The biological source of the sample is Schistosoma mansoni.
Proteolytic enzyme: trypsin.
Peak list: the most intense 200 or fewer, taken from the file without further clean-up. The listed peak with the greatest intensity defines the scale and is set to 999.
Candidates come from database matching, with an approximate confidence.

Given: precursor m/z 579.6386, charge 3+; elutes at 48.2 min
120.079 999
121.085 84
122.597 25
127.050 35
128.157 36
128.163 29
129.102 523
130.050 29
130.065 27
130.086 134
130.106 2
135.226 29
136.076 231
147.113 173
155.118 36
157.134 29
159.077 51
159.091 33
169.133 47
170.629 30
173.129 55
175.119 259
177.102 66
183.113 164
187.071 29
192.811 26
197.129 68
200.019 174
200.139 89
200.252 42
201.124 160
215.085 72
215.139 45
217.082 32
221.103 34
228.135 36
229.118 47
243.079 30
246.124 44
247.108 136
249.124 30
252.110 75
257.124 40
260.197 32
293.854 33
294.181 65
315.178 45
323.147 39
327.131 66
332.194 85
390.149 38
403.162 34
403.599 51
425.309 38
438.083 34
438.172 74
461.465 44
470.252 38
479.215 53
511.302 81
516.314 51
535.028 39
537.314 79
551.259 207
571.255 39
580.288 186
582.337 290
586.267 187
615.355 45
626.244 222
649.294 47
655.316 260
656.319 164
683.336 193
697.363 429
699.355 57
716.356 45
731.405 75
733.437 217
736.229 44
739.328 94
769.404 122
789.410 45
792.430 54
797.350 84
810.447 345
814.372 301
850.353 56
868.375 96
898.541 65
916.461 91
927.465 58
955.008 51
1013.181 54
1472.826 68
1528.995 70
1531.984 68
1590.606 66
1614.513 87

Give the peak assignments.
129.102 = y1-H2O | 130.086 = y1-NH3 | 147.113 = y1 | 201.124 = a2 | 229.118 = b2 | 252.110 = int GGH | 260.197 = y2 | 323.147 = int AGGH | 327.131 = int PDN | 511.302 = y5 | 571.255 = int PDNML | 582.337 = y6 | 683.336 = b6 | 697.363 = y7 | 792.430 = y8-H2O | 797.350 = b7-NH3 | 810.447 = y8 | 814.372 = b7 | 927.465 = b8

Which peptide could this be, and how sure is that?
DLKPDNMLLDAGGHLK
Estimated confidence: firm

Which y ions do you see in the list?
y1, y2, y5, y6, y7 and y8.

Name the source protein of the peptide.
non-specific serine/threonine protein kinase (A0A3Q0KN50), residues 196 to 211 (not unique: other genes encoding it, 1).

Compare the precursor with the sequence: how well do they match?
A theoretical m/z of 579.6382 puts the error at +0.7 ppm.